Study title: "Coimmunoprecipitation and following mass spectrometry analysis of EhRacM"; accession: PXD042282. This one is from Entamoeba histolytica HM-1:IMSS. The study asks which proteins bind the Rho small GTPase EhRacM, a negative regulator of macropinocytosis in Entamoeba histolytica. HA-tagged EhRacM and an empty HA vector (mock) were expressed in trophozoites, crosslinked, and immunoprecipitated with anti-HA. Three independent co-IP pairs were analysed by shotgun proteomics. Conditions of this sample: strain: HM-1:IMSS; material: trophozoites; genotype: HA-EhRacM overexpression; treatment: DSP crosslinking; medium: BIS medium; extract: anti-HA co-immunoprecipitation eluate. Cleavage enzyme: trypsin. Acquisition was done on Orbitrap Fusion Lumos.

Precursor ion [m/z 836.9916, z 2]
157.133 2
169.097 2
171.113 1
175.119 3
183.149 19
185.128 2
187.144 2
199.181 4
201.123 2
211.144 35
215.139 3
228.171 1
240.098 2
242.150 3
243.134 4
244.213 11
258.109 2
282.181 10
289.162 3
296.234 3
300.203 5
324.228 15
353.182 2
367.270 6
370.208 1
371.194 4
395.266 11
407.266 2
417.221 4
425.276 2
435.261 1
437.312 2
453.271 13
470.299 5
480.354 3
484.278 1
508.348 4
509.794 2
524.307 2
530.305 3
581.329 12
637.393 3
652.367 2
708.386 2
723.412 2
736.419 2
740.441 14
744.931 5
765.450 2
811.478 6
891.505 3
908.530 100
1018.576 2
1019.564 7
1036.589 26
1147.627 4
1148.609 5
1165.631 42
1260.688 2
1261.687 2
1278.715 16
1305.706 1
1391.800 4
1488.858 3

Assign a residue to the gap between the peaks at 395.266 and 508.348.
Measured gap 113.082 versus residue mass 113.084: a match to leucine or isoleucine (L/I).

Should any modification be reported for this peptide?
Modifications to report: none.

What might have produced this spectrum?
LAPLIEQPAPLLQNR, 99%

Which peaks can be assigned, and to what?
157.133 a(2)+; 169.097 int AP; 175.119 y(1)+; 183.149 int PL-CO; 185.128 b(2)+; 211.144 int PL; 215.139 int IE-CO; 240.098 int EQ-H2O; 242.150 int LQ; 243.134 int IE; 258.109 int EQ; 282.181 b(3)+; 289.162 y(2)+; 324.228 int PLI; 353.182 int IEQ-H2O; 367.270 a(4)+; 371.194 int IEQ; 395.266 b(4)+; 417.221 y(3)+; 453.271 int PLIE; 480.354 a(5)+; 484.278 int LIEQ; 508.348 b(5)+; 530.305 y(4)+; 581.329 int PLIEQ; 637.393 b(6)+; 723.412 y(6)-NH3+; 736.419 y(13)-NH3++; 740.441 y(6)+; 744.931 y(13)++; 765.450 b(7)+; 811.478 y(7)+; 891.505 y(8)-NH3+; 908.530 y(8)+; 1019.564 y(9)-NH3+; 1036.589 y(9)+; 1147.627 y(10)-H2O+; 1148.609 y(10)-NH3+; 1165.631 y(10)+; 1261.687 y(11)-NH3+; 1278.715 y(11)+; 1391.800 y(12)+; 1488.858 y(13)+

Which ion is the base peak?
m/z 908.530 is y(8)+: the last 8 residues (PAPLLQNR), charge 1+.